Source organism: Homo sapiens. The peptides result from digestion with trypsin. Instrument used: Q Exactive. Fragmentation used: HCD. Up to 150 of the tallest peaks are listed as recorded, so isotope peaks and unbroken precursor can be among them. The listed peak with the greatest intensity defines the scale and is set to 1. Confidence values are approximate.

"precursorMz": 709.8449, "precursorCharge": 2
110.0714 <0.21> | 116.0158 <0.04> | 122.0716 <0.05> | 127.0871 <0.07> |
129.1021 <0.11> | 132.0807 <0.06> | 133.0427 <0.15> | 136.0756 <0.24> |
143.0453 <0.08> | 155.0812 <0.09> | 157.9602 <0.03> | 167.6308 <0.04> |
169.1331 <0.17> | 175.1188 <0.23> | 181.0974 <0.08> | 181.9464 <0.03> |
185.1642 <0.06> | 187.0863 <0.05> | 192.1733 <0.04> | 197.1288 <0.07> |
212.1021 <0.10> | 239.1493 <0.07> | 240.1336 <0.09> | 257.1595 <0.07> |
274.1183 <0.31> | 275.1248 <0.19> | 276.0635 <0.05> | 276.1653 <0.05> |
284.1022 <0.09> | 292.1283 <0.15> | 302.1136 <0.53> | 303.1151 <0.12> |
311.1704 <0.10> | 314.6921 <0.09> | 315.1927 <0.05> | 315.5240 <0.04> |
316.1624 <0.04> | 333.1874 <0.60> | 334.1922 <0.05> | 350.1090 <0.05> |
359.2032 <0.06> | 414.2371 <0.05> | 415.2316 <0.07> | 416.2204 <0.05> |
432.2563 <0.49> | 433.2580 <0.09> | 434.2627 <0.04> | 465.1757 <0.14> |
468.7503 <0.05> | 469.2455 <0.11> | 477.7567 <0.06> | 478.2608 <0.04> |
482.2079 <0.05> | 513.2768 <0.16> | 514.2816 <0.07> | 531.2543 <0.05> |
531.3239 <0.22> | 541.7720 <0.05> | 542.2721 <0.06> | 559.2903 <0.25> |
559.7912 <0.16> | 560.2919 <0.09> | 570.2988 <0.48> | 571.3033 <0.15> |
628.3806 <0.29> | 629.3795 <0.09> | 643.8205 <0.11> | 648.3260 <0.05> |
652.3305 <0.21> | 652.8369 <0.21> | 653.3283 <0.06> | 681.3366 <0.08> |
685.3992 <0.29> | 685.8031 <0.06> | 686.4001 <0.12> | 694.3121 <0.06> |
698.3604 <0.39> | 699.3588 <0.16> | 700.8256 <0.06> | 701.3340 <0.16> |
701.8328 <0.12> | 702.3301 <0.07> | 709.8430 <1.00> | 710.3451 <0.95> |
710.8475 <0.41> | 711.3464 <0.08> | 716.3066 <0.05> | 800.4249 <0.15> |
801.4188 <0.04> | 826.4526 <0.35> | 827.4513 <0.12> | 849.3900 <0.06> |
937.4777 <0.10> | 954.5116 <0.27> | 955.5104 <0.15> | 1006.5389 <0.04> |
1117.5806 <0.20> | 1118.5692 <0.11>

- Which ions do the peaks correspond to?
  y1 +R (175.1188); y3 +PS (359.2032); y4 +G (416.2204); y5 +P (513.2768); y6 +G (570.2988); y7 +Q (698.3604); y8 +K (826.4526); y9 +Q (954.5116); y9 2+ (477.7567); y10 +Y (1117.5806); y10 2+ (559.2903); y11 2+ +W (652.3305); b2 +DW (302.1136); b3 +Y (465.1757); b6 +QKQ (849.3900); y7-NH3 (681.3366); y9-NH3 (937.4777); y9-H2O 2+ (468.7503); y9-NH3 2+ (469.2455); y11-NH3 2+ (643.8205); b2-H2O (284.1022); a2 (274.1183); p-NH3 2+ (701.3340); p 2+ (709.8430); int GP-CO (127.0871); int GP (155.0812); int GPG (212.1021); int QK (257.1595); int YQ (292.1283); immonium Y (136.0756); b2 13C (303.1151); y9 2+ 13C (478.2608); y5 13C (514.2816); y10 2+ 13C (559.7912); y10 2+ 13C2 (560.2919); y6 13C (571.3033); y11 2+ 13C (652.8369); y7 13C (699.3588); p-NH3 2+ 13C (701.8328); p-NH3 2+ 13C2 (702.3301); p 2+ 13C (710.3451); p 2+ 13C2 (710.8475); p 2+ 13C3 (711.3464); y8 13C (827.4513); y9 13C (955.5104)

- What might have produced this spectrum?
  DWYQKQGPGPSR (confidence 0.99)

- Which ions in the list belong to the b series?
  b2, b3 and b6.

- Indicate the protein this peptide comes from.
  Keratin, type I cytoskeletal 19 (KRT19, P08727), residues 114 to 125.

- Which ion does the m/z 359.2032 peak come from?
  The peak at m/z 359.2032 is the ion y3, which here means the last 3 residues (PSR), charge 1+.

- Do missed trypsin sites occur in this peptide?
  1 found, after K5.